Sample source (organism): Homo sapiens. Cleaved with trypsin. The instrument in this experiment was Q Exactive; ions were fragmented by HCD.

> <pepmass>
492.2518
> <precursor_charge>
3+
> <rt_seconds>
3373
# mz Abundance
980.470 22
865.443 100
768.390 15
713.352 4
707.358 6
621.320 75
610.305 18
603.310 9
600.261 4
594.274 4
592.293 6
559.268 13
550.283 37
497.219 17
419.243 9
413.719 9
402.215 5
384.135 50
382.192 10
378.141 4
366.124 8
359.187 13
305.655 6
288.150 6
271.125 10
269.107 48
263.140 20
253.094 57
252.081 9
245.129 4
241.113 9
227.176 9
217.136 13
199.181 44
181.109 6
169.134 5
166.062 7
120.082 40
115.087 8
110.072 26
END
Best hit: IIMHDPFAMRPF (confidence 0.99)
Modifications: none | Formula: C69H103N17O15S2 | Explained intensity: 88% | Bonds covered: 9 of 11 | Residues whose order the peaks leave open: P11-F12
Fragment assignments: 110.07 (imm(H)), 120.08 (imm(F)), 199.18 (a2), 227.18 (b2), 241.11 (internal MH-CO), 245.13 (y2-H2O), 253.09 (internal HD), 263.14 (y2), 269.11 (internal MH), 288.15 (internal MR), 305.66 (b5++), 359.19 (internal AMR), 382.19 (internal IMH), 384.14 (internal MHD), 402.22 (y3-NH3), 419.24 (y3), 497.22 (internal IMHD), 550.28 (y4), 559.27 (y9++), 592.29 (b5-H2O), 603.31 (internal PFAMR), 610.31 (b5), 621.32 (y5), 707.36 (b6), 768.39 (y6), 865.44 (y7), 980.47 (y8)